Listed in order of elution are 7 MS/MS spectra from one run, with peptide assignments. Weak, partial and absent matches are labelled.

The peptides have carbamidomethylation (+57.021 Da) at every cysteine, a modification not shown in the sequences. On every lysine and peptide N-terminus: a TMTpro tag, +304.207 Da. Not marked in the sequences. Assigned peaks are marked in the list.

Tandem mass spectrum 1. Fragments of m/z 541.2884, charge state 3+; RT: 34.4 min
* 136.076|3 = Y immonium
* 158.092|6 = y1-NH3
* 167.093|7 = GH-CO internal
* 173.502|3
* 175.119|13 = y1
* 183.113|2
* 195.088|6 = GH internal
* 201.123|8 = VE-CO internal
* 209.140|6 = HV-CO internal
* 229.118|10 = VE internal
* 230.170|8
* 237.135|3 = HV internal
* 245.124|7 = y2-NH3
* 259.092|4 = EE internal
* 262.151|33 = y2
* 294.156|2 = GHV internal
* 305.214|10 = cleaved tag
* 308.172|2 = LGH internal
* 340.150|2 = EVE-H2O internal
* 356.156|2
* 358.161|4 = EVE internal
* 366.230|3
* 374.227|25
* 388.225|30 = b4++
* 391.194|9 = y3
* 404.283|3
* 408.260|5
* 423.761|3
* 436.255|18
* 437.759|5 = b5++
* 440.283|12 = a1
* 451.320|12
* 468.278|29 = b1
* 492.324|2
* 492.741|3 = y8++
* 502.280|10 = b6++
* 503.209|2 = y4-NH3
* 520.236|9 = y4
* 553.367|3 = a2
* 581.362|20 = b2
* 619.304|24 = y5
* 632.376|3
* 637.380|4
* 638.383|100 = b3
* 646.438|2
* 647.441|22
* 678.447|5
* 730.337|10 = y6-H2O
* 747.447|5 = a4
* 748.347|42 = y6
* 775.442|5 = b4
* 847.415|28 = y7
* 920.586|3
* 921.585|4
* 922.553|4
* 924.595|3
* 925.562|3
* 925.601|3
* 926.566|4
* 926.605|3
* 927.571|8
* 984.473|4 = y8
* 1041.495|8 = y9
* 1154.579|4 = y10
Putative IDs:
1. YLGHVEVEESR [99%]
Calculated mass: 1620.8432 Da
Bond coverage: 10 of 10
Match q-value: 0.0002
Protein match: Numb-like protein (Numbl, A1L1I3)
Residues: 84-94

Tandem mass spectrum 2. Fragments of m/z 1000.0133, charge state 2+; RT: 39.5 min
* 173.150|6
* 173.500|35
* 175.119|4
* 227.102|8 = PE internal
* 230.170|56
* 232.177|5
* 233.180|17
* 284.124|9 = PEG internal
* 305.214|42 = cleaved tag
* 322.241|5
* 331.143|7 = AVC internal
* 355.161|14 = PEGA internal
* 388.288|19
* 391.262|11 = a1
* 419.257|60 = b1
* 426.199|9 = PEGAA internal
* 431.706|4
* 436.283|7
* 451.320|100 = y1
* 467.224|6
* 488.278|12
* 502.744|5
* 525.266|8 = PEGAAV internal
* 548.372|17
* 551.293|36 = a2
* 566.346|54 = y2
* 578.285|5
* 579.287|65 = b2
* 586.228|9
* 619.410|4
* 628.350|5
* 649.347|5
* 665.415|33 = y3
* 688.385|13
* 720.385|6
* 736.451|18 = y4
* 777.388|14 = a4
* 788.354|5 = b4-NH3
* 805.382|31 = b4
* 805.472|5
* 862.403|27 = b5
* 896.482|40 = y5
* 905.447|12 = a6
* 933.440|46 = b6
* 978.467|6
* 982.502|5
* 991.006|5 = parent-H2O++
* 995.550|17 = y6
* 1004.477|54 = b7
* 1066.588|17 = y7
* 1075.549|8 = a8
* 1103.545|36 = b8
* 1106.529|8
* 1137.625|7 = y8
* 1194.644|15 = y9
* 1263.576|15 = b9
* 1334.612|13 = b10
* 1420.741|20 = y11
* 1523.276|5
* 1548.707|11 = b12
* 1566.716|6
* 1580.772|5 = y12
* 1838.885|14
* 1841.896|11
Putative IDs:
1. NCPEGAAVCAVDK [99%]
Calculated mass: 1998.0160 Da
Bond coverage: 11 of 12
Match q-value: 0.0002
Protein match: Cation-independent mannose-6-phosphate receptor (Igf2r, G3V824)
Residues: 523-535

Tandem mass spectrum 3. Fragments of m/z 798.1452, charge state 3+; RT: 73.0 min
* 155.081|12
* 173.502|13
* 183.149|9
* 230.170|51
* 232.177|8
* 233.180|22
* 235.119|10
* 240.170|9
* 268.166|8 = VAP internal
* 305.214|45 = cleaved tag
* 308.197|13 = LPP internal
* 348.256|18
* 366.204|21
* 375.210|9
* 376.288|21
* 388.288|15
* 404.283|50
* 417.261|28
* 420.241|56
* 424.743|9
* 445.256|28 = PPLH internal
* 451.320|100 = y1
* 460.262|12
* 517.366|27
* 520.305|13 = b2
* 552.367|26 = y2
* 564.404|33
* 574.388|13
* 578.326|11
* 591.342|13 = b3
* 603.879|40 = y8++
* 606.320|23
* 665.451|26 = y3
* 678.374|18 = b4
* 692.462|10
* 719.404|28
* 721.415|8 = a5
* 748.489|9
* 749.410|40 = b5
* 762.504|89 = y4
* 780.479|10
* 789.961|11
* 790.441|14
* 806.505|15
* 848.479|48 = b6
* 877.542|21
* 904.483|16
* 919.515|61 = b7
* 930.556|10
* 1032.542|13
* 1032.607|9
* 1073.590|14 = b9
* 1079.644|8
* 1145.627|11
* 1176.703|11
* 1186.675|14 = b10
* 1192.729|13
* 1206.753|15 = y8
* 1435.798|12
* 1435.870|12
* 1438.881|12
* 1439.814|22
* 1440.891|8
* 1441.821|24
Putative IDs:
1. SQASAVAPGLPPLHPLTK [99%]
Calculated mass: 2391.4135 Da
Bond coverage: 12 of 17
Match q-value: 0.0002
Protein match: Segment polarity protein dishevelled homolog DVL-1 (Dvl1, Q9WVB9)
Residues: 632-649

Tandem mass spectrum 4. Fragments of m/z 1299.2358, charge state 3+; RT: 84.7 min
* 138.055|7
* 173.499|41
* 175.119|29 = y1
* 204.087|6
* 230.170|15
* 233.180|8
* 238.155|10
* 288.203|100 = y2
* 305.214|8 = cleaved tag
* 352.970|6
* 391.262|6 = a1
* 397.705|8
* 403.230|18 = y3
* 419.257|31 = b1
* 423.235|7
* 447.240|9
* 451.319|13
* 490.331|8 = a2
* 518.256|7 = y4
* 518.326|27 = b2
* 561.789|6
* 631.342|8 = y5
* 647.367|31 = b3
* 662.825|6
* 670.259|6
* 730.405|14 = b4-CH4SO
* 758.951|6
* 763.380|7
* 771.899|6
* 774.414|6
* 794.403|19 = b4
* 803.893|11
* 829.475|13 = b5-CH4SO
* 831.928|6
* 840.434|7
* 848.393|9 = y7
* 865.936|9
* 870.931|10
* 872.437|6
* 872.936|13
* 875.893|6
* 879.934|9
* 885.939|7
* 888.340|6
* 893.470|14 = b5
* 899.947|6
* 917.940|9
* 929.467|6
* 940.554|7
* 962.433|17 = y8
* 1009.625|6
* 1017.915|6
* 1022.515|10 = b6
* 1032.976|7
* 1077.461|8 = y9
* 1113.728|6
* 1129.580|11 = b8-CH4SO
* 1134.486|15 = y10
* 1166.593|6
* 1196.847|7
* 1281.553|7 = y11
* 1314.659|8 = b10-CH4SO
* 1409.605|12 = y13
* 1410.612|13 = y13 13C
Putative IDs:
1. NVEM(+15.99)VEGNQGQMCINM(+15.99)EWGAFGDNGCLDDIR [50%]
2. NVEM(+15.99)VEGNQGQM(+15.99)CINMEWGAFGDNGCLDDIR [45%]
Positional isomers that this scan does not fully resolve.
Protein match: Hexokinase-1 (Hk1, P05708)
Residues: 692-722

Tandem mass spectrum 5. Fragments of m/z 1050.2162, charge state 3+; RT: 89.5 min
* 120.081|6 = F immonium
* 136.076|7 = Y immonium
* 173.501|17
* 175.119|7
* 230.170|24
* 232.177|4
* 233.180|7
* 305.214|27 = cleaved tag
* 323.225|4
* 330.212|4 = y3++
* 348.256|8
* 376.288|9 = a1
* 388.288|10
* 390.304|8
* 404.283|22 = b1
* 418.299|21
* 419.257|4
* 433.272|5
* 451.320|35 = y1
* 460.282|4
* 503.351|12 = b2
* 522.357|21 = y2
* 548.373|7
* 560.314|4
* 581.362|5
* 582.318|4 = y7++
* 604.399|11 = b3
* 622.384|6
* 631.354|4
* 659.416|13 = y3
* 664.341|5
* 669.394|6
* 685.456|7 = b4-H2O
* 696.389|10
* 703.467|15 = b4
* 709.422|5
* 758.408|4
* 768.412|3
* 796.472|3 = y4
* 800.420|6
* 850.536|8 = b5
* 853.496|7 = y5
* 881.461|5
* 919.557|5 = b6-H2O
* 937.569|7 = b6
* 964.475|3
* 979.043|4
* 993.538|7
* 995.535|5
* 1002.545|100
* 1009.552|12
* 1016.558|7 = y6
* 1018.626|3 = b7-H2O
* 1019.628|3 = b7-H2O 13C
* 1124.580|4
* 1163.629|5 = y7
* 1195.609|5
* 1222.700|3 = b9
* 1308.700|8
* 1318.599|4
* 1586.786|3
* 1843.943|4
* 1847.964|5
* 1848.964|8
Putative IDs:
1. VVTVFSVADGYSENNVFYGHHAK [99%]
Calculated mass: 3147.6275 Da
Bond coverage: 14 of 22
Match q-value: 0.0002
Protein match: WD repeat-containing protein 1 (Wdr1, Q5RKI0)
Residues: 512-534

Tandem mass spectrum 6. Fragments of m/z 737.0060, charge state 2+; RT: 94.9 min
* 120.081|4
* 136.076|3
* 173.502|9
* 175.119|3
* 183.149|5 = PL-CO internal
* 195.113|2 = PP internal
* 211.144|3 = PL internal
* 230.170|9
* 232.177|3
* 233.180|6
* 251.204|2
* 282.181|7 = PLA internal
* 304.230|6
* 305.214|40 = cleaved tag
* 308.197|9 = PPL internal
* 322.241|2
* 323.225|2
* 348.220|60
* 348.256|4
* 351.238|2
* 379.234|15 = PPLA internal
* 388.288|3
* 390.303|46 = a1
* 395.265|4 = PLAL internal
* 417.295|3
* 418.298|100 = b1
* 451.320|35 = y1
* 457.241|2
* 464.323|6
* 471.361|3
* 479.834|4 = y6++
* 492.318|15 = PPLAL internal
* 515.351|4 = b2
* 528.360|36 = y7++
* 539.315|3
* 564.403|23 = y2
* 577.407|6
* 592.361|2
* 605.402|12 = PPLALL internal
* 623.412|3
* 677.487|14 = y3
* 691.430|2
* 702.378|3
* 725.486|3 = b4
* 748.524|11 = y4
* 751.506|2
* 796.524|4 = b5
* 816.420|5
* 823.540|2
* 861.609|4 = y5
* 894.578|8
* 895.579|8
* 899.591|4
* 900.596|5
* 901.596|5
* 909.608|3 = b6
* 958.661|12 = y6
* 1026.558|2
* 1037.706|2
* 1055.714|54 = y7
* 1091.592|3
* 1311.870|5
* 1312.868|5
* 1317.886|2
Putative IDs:
1. LPPLALLK [99%]
Calculated mass: 1471.9987 Da
Bond coverage: 7 of 7
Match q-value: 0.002

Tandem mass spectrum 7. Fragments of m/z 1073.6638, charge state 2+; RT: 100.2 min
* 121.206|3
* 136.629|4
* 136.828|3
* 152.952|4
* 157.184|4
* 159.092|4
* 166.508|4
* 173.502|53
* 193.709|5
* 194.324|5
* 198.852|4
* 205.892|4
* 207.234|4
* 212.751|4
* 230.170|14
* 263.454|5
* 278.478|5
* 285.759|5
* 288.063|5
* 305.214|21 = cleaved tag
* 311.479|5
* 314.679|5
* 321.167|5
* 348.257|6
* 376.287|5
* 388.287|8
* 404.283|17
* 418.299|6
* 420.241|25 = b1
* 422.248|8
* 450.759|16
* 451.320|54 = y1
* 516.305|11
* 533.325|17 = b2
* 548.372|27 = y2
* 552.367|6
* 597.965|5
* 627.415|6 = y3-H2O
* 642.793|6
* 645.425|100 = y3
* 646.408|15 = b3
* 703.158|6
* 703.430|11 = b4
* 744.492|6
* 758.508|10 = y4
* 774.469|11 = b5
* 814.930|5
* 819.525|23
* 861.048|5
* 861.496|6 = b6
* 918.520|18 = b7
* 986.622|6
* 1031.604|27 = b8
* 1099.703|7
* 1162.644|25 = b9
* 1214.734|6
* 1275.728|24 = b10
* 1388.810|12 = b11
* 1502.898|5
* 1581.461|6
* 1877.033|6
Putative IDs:
1. DLLGASGLMLLLPPK [99%]
Calculated mass: 2145.3092 Da
Bond coverage: 14 of 14
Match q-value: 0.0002
Protein match: Germinal-center associated nuclear protein (Mcm3ap, A6JKD0)
Residues: 1446-1460

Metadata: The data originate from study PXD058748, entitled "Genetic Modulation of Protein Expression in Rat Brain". The specimen is from Rattus norvegicus. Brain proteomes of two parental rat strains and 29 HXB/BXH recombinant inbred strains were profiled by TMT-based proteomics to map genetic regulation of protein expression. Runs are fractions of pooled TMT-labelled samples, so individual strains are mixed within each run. Sample conditions: material: whole brain. Peptides were generated by digestion with trypsin. Fragmentation: HCD; instrument: Orbitrap Fusion.